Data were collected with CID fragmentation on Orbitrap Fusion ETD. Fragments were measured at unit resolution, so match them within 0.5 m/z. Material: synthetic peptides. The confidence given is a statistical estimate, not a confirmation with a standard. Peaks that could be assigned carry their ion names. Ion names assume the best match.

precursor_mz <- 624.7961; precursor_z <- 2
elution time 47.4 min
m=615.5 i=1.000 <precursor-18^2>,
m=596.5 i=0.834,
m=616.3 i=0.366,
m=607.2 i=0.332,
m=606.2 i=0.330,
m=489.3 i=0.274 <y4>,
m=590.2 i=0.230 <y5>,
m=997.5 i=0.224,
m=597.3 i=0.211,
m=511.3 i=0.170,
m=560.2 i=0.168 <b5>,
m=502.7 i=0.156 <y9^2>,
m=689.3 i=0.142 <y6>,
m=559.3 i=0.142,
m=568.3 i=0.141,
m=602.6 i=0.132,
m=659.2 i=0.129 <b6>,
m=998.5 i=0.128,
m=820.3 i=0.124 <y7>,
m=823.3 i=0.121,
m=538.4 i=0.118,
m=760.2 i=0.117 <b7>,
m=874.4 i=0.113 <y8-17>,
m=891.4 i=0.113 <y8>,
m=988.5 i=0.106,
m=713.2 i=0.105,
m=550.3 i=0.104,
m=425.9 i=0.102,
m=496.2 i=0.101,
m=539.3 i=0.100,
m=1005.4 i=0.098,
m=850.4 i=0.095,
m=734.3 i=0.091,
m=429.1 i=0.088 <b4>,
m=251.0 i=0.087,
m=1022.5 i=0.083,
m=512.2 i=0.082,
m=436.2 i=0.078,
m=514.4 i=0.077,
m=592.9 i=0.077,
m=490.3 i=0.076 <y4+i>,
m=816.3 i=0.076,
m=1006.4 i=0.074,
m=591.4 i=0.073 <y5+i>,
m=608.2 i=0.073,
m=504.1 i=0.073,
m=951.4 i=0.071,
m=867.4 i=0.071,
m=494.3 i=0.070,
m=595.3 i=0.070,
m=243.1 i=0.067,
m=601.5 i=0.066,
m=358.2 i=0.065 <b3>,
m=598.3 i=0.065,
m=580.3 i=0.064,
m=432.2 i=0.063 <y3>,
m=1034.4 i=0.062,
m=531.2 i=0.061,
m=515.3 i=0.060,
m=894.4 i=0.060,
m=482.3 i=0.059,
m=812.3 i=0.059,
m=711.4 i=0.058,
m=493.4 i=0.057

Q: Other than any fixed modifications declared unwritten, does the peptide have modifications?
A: None.

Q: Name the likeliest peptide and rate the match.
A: DELAMVTGEQR - almost certain

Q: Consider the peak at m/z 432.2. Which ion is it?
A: Assignment for m/z 432.2: y3, i.e. the last 3 residues (EQR), charge 1+.

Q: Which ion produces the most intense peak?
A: The signal at m/z 615.5 is annotated precursor-18^2: the whole peptide after loss of water.